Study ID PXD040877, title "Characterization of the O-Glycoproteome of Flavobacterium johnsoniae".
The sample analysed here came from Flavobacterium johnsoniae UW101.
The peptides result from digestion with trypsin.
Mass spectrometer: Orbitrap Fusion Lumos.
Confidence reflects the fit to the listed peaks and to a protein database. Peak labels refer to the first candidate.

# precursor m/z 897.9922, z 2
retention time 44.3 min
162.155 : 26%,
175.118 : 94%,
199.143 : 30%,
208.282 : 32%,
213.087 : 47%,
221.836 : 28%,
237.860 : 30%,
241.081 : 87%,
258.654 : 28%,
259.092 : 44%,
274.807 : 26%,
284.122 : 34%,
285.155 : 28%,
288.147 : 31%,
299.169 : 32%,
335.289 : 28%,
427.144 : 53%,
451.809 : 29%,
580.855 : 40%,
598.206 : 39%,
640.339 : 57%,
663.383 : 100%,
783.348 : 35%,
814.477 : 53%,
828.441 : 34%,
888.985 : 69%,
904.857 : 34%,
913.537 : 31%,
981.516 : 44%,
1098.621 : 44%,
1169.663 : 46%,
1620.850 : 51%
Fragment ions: 175.12 y1, 199.14 a2, 285.16 int(NAV), 299.17 int(LNA), 640.34 b12++, 663.38 y12++, 814.48 y7, 828.44 y15++, 888.99 precursor-H2O++, 913.54 y8, 981.52 b9, 1098.62 y10, 1169.66 y11, 1620.85 b15
Candidate: (+26.02)-LSQDRANAVLNALVER
Probability: 90%
PTMs: an acetaldehyde adduct on the N-terminus
Calculated monoisotopic mass: 1793.9748 Da
Share of listed intensity explained: 51%
Bond coverage: 8 of 15
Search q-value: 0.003
From protein: OmpA/MotB domain protein (Fjoh_0697, A5FM39)
Position in protein: 426-441
Taxon: Flavobacterium johnsoniae
Neutral mass: 1793.970 Da